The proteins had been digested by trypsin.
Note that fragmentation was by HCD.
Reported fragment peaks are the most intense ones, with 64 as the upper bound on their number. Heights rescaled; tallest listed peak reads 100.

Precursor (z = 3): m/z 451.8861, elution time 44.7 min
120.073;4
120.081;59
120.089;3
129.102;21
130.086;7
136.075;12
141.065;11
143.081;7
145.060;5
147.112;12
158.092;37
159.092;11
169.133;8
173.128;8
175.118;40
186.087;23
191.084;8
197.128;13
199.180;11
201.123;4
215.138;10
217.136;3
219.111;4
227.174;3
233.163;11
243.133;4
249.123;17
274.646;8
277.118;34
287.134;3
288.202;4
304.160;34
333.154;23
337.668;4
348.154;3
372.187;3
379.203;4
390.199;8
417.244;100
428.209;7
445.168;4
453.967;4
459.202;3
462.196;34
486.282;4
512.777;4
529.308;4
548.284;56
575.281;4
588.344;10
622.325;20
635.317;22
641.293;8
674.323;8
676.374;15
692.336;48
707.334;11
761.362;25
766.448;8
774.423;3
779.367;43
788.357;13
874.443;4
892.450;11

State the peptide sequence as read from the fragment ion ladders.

Precursor neutral mass is 1352.636 Da (m/z 451.8861, charge state 3+).

Reading the y ions from the C-terminus, with water plus a proton (19.018) as the start:
y1 175.118: +156.100 = R
y2 304.160: +129.042 = E
y3 417.244: +113.084 = L/I
y4 548.284: +131.040 = M
y5 635.317: +87.033 = S
y6 692.336: +57.019 = G
y7 779.367: +87.031 = S
y8 892.450: +113.083 = L/I
Whole peptide (MH+) minus the last y ion: 461.19 = a gap, left open

Take a proton (1.007) as the start and read the b series from the N-terminus:
b2 186.087: +185.080 = maybe A + N, or G + Q; order not shown
b3 333.154: +147.067 = F
b4 462.196: +129.042 = E
b5 575.281: +113.085 = L/I

Reading, N- to C-terminus: {185.080}FELSGSMLER (unresolved stretches are given as masses). L is written for L/I.

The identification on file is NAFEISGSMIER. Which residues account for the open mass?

185.080 = NA (calculated 185.080)
The whole peptide comes to 1352.639 Da, against 1352.636 measured.

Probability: 99%
Labelled peaks:
mz,ion
120.081,immonium F
145.060,internal-SG
158.092,a2
173.128,internal-IS-CO
175.118,y1
186.087,b2
201.123,internal-IS
215.138,internal-EI-CO
219.111,internal-AF
243.133,internal-EI
249.123,internal-FE-CO
274.646,y4^2
277.118,internal-FE
287.134,y2-NH3
304.160,y2
333.154,b3
337.668,y6-H2O^2
348.154,internal-AFE
372.187,internal-FEI-H2O
390.199,internal-FEI
417.244,y3
445.168,b4-NH3
462.196,b4
548.284,y4
575.281,b5
635.317,y5
674.323,y6-H2O
692.336,y6
761.362,y7-H2O
779.367,y7
788.357,b8-H2O
874.443,y8-H2O
892.450,y8